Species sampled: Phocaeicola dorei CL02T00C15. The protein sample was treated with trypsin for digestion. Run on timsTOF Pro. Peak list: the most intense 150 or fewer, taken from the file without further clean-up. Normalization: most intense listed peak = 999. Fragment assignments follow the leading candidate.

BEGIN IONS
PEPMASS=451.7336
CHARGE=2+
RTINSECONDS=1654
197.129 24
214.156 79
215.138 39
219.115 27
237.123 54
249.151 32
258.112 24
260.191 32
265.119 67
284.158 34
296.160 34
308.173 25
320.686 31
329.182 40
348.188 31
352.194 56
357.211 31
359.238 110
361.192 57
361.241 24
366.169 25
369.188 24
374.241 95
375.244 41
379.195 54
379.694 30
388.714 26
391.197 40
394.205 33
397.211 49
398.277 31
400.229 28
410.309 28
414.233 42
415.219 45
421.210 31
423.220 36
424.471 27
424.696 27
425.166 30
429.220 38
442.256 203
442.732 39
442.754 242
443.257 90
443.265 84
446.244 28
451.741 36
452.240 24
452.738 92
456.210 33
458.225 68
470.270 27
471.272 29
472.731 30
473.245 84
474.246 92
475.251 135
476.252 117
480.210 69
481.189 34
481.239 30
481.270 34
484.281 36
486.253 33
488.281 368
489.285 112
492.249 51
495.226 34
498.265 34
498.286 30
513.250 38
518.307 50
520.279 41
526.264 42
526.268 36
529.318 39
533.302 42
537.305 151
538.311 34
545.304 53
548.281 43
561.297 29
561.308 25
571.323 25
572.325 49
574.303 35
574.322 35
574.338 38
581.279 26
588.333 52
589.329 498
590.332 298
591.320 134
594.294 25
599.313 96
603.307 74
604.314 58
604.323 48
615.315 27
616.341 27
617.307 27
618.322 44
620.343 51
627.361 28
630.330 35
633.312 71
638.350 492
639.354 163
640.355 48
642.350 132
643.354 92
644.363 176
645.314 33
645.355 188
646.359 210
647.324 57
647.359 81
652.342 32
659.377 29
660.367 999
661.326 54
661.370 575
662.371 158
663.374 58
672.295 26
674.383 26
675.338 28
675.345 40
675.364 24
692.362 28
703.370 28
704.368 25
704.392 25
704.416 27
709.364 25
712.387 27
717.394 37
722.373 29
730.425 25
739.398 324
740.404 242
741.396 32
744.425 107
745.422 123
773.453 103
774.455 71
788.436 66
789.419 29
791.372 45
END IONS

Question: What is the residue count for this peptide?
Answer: 7 amino acid residues.

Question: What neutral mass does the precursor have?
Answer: 901.453 Da [(m/z − 1.00728) × 2].

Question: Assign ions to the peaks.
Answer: 374.24 is y3, 537.31 is y4, 638.35 is y5, 739.40 is y6, 265.12 is b2, 366.17 is b3, 357.21 is y3-NH3, 520.28 is y4-NH3, 620.34 is y5-H2O, 722.37 is y6-NH3, 361.19 is y6-H2O++, 237.12 is a2, 442.73 is p-H2O++, 375.24 is y3 iso1, 538.31 is y4 iso1, 639.35 is y5 iso1, 640.36 is y5 iso2, 740.40 is y6 iso1

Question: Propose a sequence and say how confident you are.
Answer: YTTYNLK
Confidence in the match: 98%

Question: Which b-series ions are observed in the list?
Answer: b2 and b3.

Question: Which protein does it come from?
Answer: DUF6452 family protein (QNN11_10185, A0AA95HVN5), residues 149 to 155 (other genes whose proteins hold it: 2).

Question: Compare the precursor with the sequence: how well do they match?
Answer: From the calculated m/z, 451.7345, an error of -2.1 ppm follows.

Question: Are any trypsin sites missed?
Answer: The peptide contains none.